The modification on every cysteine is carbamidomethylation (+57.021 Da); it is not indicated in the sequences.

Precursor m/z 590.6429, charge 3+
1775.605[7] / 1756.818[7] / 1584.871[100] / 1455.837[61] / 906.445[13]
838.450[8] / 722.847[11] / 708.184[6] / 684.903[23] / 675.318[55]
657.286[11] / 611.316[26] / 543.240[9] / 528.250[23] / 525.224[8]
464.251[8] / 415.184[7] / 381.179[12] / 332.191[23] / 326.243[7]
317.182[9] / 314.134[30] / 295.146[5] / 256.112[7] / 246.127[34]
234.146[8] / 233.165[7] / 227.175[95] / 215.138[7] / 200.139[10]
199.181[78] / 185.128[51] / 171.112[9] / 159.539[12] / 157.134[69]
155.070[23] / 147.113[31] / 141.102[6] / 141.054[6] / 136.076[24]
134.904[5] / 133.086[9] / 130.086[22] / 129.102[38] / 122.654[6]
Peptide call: IIVPTDTQNIFFM(+15.99)SK (0.99)
PTMs: oxidation on M13
Error: -0.0 ppm
Matched intensity: 48%
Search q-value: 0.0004
Source protein: Alpha-1-antichymotrypsin (SERPINA3, P01011)
Protein positions: 402-416
Species: Homo sapiens
Precursor neutral mass: 1768.907 Da
Specificity: one end was not made by the enzyme
Identified fragments: y1 +K 147.113, y2 +S 234.146, y3 +M(+15.99) 381.179, y4 +F 528.250, y5 +F 675.318, y12 2+ 722.847, b2 +II 227.175, b3 +V 326.243, y1-H2O 129.102, y1-NH3 130.086, y3-CH4SO 317.182, y4-CH4SO 464.251, y4-NH3 2+ 256.112, y5-CH4SO 611.316, y7-CH4SO 838.450, a2 199.181, internal-PTD 314.134, internal-PTDT 415.184, internal-PTDTQ 543.240, internal-PTDTQN 657.286

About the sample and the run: Sample species: Homo sapiens. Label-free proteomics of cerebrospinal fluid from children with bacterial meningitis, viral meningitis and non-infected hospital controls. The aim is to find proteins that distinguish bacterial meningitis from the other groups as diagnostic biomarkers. Sample conditions: material: cerebrospinal fluid. Proteins were subjected to digestion with trypsin. Source instrument: Q Exactive. Fragments with a clear isotope pattern were recalculated as singly charged ions.